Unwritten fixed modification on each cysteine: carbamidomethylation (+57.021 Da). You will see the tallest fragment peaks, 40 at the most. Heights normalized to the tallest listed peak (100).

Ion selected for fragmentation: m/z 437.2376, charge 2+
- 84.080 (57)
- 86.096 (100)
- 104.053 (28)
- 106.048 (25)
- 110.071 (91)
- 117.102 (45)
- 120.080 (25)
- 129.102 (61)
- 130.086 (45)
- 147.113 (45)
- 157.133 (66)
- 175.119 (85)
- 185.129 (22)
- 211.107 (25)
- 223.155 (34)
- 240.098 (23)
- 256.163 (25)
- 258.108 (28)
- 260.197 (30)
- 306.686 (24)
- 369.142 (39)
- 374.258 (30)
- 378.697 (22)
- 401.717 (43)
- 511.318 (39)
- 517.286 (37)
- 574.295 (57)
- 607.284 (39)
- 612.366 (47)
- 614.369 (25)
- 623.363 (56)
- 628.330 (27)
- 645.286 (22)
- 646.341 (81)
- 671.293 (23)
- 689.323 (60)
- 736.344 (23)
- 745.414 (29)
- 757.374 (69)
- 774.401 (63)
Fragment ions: 147.11 is y1+ +K, 260.20 is y2+ +L, 646.34 is y5+ +EQE, 774.40 is y6+ +Q, 129.10 is y1-H2O+, 130.09 is y1-NH3+, 628.33 is y5-H2O+, 757.37 is y6-NH3+, 378.70 is y6-H2O++, 211.11 is b2-NH3+, 84.08 is imm K-NH3, 86.10 is imm L/I
Assignment: VQEQELK
Certainty: 98%
PTMs: none | Precursor error: +0.3 ppm | Matched intensity: 36% | Protein's organism: Toxoplasma gondii | Observed mass: 872.461 Da

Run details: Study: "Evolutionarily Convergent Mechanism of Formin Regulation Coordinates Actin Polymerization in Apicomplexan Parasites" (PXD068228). Taxonomy: Toxoplasma gondii ME49. The sample: strain: ME49; extract: in-gel tryptic digest. Digestion enzyme: trypsin. Instrument used: Orbitrap Eclipse.